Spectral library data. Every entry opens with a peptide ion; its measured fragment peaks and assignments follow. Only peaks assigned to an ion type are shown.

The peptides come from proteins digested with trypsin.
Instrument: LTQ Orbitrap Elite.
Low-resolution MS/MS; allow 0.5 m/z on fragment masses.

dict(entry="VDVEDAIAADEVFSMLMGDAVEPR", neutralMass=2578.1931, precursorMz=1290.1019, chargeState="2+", productMz=[401.22, 571.27, 572.36, 743.29, 813.29, 848.39, 874.41, 1111.46, 1118.64, 1119.56, 1128.46, 1205.59, 1352.64, 1353.73, 1374.56, 1580.66, 1837.84], height=[20, 100, 29, 39, 19, 43, 41, 16, 30, 21, 18, 63, 65, 41, 21, 17, 41], label=["y_3", "y_5", "y_5 isotope", "y_7", "b_8", "y_15(2+)", "y_8", "b_11-NH3", "y_10", "y_10 isotope", "b_11", "y_11", "y_12", "y_12 isotope", "b_13", "y_14", "y_17"])
Posterior probability: 0.99

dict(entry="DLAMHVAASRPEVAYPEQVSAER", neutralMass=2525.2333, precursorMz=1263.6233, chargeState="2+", productMz=[568.28, 667.37, 672.31, 689.39, 738.38, 809.37, 915.51, 916.45, 1035.56, 1048.56, 1052.60, 1053.55, 1078.47, 1197.60, 1206.14, 1248.67, 1249.60, 1254.65, 1278.64, 1448.71, 1457.72, 1474.71, 1475.65, 1583.79, 1611.76, 1612.80, 1717.85, 1837.87, 1838.92, 1842.89], height=[6, 7, 5, 13, 6, 6, 17, 9, 4, 5, 15, 5, 5, 11, 100, 32, 20, 13, 12, 11, 6, 41, 12, 7, 21, 24, 3, 15, 8, 4], label=["b_5", "b_6", "y_6-NH3", "y_6", "b_7", "b_8", "y_8", "y_8 isotope", "b_10-NH3", "y_19(2+)", "b_10", "b_10 isotope", "y_9", "y_22-H2O(2+) or y_22-NH3(2+)", "y_22(2+)", "y_11", "y_11 isotope", "precursor-H2O(2+)", "b_12", "b_14", "y_13-NH3", "y_13", "y_13 isotope", "a_15", "b_15", "y_14-H2O", "y_15", "b_17", "b_17 isotope", "y_17-NH3"])
Posterior probability: 0.99

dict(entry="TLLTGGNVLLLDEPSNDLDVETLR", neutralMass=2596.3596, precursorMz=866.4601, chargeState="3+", productMz=[389.18, 518.28, 617.28, 629.80, 694.38, 709.89, 732.35, 751.87, 808.41, 845.56, 851.50, 852.46, 912.53, 921.53, 960.45, 964.56, 982.58, 1074.46, 1085.05, 1095.69, 1135.56, 1146.56, 1155.90, 1210.73, 1212.14, 1258.72, 1321.72, 1339.74, 1340.78, 1387.66, 1502.71], height=[24, 43, 12, 100, 14, 20, 36, 27, 84, 19, 14, 19, 13, 52, 19, 22, 86, 19, 14, 34, 24, 10, 12, 18, 16, 33, 10, 79, 8, 12, 15], label=["y_3", "y_4", "y_5", "y_11(2+)", "y_12(2+)", "b_14-H2O(2+)", "y_6", "y_13(2+)", "y_14(2+)", "y_7", "b_9-H2O", "b_9-NH3", "y_16-H2O(2+)", "y_16(2+)", "y_8", "b_10-H2O", "b_10", "y_9", "y_20(2+)", "b_11", "y_21(2+)", "b_22-H2O(2+)", "b_22(2+)", "b_12", "b_23(2+)", "y_11", "b_13-H2O", "b_13", "b_13 isotope", "y_12", "y_13"])
Posterior probability: 0.99

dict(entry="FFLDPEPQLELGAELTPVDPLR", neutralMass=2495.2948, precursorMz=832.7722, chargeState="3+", productMz=[267.11, 295.05, 385.27, 408.16, 500.31, 523.30, 524.28, 693.93, 696.43, 697.42, 729.39, 749.39, 797.52, 850.45, 901.01, 910.53, 974.55, 978.58, 1039.55, 1047.58, 1216.64, 1217.75, 1329.63, 1386.80, 1586.73], height=[4, 7, 13, 7, 8, 25, 8, 4, 100, 38, 6, 14, 54, 16, 85, 12, 7, 48, 21, 6, 5, 5, 5, 5, 4], label=["a_2", "b_2", "y_3", "b_3", "y_4", "b_4", "b_4 isotope", "b_12(2+)", "y_6", "y_6 isotope", "b_13(2+)", "b_6", "y_7", "b_15(2+)", "b_16(2+)", "y_8", "b_8", "y_18-H2O(2+)", "y_9", "b_19-H2O(2+)", "b_10", "b_10 isotope", "b_11", "b_12", "b_14"])
Posterior probability: 0.99